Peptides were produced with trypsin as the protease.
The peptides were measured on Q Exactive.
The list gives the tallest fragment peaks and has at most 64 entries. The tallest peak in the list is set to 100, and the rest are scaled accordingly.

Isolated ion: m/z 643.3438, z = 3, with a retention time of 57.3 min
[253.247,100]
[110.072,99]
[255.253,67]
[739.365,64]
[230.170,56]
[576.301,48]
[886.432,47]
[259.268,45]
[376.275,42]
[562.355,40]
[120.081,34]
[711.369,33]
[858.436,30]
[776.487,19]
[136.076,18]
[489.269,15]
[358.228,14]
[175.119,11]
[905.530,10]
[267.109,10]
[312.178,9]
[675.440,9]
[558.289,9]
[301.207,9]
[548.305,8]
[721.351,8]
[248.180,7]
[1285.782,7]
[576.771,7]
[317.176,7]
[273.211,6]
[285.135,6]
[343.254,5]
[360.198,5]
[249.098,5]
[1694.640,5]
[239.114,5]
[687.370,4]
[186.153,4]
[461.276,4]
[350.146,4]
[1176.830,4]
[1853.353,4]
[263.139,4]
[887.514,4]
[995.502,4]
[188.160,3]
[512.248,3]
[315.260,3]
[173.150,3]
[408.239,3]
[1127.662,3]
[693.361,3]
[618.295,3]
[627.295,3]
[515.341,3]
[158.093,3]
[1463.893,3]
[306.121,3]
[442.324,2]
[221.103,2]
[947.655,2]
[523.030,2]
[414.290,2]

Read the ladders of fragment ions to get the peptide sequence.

With a charge of 3+, the precursor at m/z 643.3438 amounts to 1927.010 Da as a neutral molecule.

y-ion ladder, read starting at the C-terminus, from H2O plus a proton (19.018):
y1 376.275: +357.257 = K(+229.16)
y2 562.355: +186.080 = W
y3 675.440: +113.085 = L/I
y4 776.487: +101.047 = T
y5 905.530: +129.043 = E
Delta mass, final y ion to intact peptide (MH+): 1022.49 = unidentified residues

b series read N-terminus first; origin at a proton (1.007):
b1 301.207: +300.200 = A with the terminal +229.16
b2 358.228: +57.021 = G
b3 489.269: +131.041 = M
b4 576.301: +87.032 = S
b5 739.365: +163.064 = Y
b6 886.432: +147.067 = F

Across the two ladders, b 886.432 to the complement of y 905.530: 137.06 = H

The matched peptide is [TMT6plex]-AGMSYFHETIWK[TMT6plex], calculated mass 1927.007 Da. The masses do not tell L from I, so that choice is not read from the ladders.

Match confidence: high, 99%
Explained peaks:
  110.07 immonium H
  739.37 b_5
  230.17 intact tag
  576.30 b_4
  886.43 b_6
  376.28 y_1
  562.36 y_2
  120.08 immonium F
  711.37 y_9-H2O^2
  858.44 a_6
  776.49 y_4
  136.08 immonium Y
  489.27 b_3
  358.23 b_2
  905.53 y_5
  267.11 internal HE
  675.44 y_3
  558.29 b_4-H2O
  301.21 b_1
  548.31 a_4
  721.35 b_5-H2O
  576.77 b_8^2
  273.21 a_1
  285.14 internal FH
  249.10 internal HE-H2O
  239.11 internal HE-CO
  461.28 a_3
  887.51 y_5-H2O
  512.25 b_7^2
  618.30 b_9-H2O^2
  627.30 b_9^2